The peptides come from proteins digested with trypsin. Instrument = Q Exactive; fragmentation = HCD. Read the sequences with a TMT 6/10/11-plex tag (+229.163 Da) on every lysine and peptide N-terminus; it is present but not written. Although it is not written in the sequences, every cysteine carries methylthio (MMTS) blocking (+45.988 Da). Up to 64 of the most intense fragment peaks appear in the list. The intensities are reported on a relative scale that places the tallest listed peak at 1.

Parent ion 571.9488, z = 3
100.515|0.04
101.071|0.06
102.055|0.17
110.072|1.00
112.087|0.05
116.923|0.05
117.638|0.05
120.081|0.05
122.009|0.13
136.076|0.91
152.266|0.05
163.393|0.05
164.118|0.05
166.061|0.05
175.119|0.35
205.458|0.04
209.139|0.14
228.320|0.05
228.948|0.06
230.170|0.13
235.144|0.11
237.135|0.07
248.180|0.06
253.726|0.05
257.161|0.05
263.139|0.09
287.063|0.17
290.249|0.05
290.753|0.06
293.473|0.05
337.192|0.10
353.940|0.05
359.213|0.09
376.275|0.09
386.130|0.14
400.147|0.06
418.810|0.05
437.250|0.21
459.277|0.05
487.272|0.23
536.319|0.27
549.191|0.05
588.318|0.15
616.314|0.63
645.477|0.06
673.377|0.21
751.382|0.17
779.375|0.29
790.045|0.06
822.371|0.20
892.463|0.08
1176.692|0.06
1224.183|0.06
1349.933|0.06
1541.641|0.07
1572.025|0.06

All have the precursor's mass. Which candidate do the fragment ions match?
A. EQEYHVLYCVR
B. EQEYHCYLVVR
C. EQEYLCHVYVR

C.

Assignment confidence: 0.99
Interpreted peaks: 110.072 imm H | 136.076 imm Y | 616.314 b3 | 175.119 y1 | 779.375 b4 | 536.319 y4 | 487.272 b2 | 673.377 y5 | 437.250 y3 | 822.371 y6 | 102.055 imm E | 287.063 CH internal | 751.382 a4 | 588.318 a3 | 386.130 CHV internal | 209.139 HV-CO internal | 230.170 intact tag | 235.144 VY-CO internal | 337.192 y5(2+) | 359.213 b1 | 263.139 VY internal | 892.463 b5 | 237.135 HV internal | 101.071 imm Q | 400.147 LCH internal | 112.087 imm R-NH3 | 459.277 a2 | 549.191 CHVY internal | 257.161 y2-NH3